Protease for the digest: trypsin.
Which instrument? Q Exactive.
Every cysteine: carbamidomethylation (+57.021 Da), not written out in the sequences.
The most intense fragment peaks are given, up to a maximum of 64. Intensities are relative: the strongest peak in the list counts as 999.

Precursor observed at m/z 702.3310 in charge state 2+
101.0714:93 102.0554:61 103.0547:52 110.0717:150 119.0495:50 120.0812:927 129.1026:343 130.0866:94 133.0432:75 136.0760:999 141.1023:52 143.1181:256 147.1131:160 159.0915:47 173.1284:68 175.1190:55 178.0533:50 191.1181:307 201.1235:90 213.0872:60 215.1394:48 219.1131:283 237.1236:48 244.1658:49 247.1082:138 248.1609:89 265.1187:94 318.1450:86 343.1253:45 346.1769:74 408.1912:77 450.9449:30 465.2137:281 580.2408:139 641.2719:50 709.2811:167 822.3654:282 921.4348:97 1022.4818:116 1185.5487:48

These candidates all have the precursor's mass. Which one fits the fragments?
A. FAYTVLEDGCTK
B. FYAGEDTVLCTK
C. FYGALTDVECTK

A = FAYTVLEDGCTK. Count the b and y ions that match: 11 for A, 4 for B and 3 for C.

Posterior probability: 99%
Fragment ions: 136.08 = imm. Y, 120.08 = imm. F, 129.10 = y1-H2O, 191.12 = a2, 219.11 = b2, 822.37 = y7, 465.21 = y4, 709.28 = y6, 147.11 = y1, 580.24 = y5, 247.11 = int(YT-H2O), 1022.48 = y9, 921.43 = y8, 265.12 = int(YT), 130.09 = y1-NH3, 201.12 = int(TV), 248.16 = y2, 408.19 = y3, 133.04 = imm. C(cam), 173.13 = int(TV-CO), 102.06 = imm. E, 1185.55 = y10, 237.12 = int(YT-CO)